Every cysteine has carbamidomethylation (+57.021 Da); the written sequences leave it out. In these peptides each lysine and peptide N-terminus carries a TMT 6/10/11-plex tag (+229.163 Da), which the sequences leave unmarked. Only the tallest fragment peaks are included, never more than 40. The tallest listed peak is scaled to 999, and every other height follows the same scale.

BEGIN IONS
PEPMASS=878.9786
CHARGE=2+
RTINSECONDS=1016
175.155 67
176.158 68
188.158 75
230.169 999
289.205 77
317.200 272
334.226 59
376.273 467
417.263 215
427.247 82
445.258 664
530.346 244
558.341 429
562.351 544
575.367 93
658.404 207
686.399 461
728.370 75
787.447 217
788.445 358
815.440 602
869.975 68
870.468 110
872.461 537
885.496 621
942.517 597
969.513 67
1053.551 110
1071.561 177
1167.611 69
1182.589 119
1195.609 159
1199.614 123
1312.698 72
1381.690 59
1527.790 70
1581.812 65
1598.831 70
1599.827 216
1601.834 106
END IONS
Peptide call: SQLQEGPPEWK (prob. 99%)
Modified residues: only the fixed ones; Theoretical neutral mass: 1755.9561 Da; Explained intensity: 90%; Bond coverage: 9 of 10; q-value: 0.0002; Neutral mass: 1755.943 Da; Residues whose order the peaks leave open: P8-E9
Peak assignments: cleaved tag 230.169; a1 289.205; b1 317.200; y1 376.273; a2 417.263; b2-H2O 427.247; b2 445.258; a3 530.346; b3 558.341; y2 562.351; a4 658.404; b4 686.399; a5 787.447; y4 788.445; b5 815.440; precursor-H2O^2 869.975; precursor-NH3^2 870.468; b6 872.461; y5 885.496; y6 942.517; b7 969.513; y7-H2O 1053.551; y7 1071.561; a9 1167.611; y8-NH3 1182.589; b9 1195.609; y8 1199.614; y9 1312.698; b10 1381.690

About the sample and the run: The digesting enzyme was trypsin. Fragmentation = HCD.